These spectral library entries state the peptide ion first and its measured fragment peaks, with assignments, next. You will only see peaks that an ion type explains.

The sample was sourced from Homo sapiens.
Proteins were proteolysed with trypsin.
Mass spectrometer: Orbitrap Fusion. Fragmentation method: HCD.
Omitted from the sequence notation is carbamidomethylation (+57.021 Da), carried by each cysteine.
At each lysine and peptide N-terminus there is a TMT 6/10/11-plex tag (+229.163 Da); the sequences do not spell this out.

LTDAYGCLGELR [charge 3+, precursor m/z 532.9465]
```text
967.471;1 [y8]
850.450;9 [b6]
804.401;20 [y7]
793.423;8 [b5]
747.380;9 [y6]
630.364;47 [b4]
602.371;5 [a4]
587.348;20 [y5]
570.328;2 [y5-NH3]
559.328;63 [b3]
541.320;2 [b3-H2O]
474.266;32 [y4]
444.301;5 [b2]
426.295;1 [b2-H2O]
417.247;4 [y3]
343.253;8 [b1]
331.144;1 [internal GCL]
315.260;5 [a1]
300.155;4 [internal LGE]
288.203;20 [y2]
274.122;1 [internal CL]
271.175;6 [y2-NH3]
246.126;7 [internal CL-CO]
230.170;22 [whole tag]
221.092;1 [internal YG]
218.059;5 [internal GC]
193.097;1 [internal YG-CO]
190.064;1 [internal GC-CO]
187.071;4 [internal DA]
175.119;21 [y1]
171.112;2 [internal LG]
158.092;6 [y1-NH3]
143.118;1 [internal LG-CO]
136.075;100 [Imm-Y]
133.043;15 [Imm-C(cam)]
```
Confidence: 0.99

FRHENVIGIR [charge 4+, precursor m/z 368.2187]
```text
913.484;4 [b5]
799.444;2 [b4]
653.367;2 [b3-NH3]
533.338;5 [b2]
516.312;3 [b2-NH3]
506.781;7 [b6(2+)]
498.772;2 [b6-NH3(2+) 13C]
498.271;2 [b6-NH3(2+)]
458.313;18 [y4]
457.244;100 [b5(2+)]
448.732;16 [b5-NH3(2+)]
448.237;2 [b5-H2O(2+)]
400.223;32 [b4(2+)]
391.709;7 [b4-NH3(2+)]
391.215;3 [b4-H2O(2+)]
345.223;87 [y3]
335.701;13 [b3(2+)]
328.198;6 [y3-NH3]
327.190;6 [b3-NH3(2+)]
305.165;11 [b5(3+)]
288.203;4 [y2]
271.176;3 [y2-NH3]
267.174;5 [b2(2+)]
230.170;10 [whole tag]
224.138;2 [b3(3+)]
175.118;38 [y1]
171.112;7 [internal IG]
158.092;15 [y1-NH3]
143.117;29 [internal IG-CO]
```
Confidence: 0.99

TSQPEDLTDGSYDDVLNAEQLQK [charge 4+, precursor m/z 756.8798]
```text
1216.604;7 [b9]
1172.685;12 [y8]
1101.557;7 [b8]
1059.603;17 [y7]
1000.511;16 [b7]
945.559;14 [y6]
887.428;83 [b6]
874.512;21 [y5]
772.403;20 [b5]
745.478;18 [y4]
728.454;12 [y4-NH3]
617.418;36 [y3]
546.306;100 [b3]
528.297;9 [b3-H2O]
518.314;15 [a3]
504.333;59 [y2]
487.306;16 [y2-NH3]
418.250;16 [b2]
394.123;9 [internal YDD]
376.275;66 [y1]
342.129;41 [internal PED]
331.214;8 [b1]
230.170;61 [whole tag]
228.134;8 [internal LN]
227.100;12 [internal PE]
226.116;6 [internal QP]
217.081;9 [internal TD]
201.085;5 [internal AE]
199.107;10 [internal PE-CO]
186.085;6 [internal NA]
158.092;7 [internal NA-CO]
136.075;37 [Imm-Y]
```
Confidence: 0.99

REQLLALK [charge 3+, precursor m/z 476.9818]
```text
1053.655;12 [b7]
1025.663;17 [y7-H2O]
940.572;20 [b6]
912.587;13 [a6]
869.542;23 [b5]
841.548;13 [a5]
756.454;19 [b4]
739.428;31 [b4-NH3]
673.486;37 [y4]
643.370;12 [b3]
626.349;52 [b3-NH3]
560.395;100 [y3]
515.318;17 [b2]
498.285;19 [b2-NH3]
489.360;67 [y2]
470.793;30 [b6(2+)]
435.273;41 [b5(2+)]
378.732;30 [b4(2+)]
376.275;99 [y1]
322.191;42 [b3(2+)]
313.676;15 [b3-NH3(2+)]
258.160;20 [b2(2+)]
230.170;83 [whole tag]
193.639;16 [b1(2+)]
```
Confidence: 0.99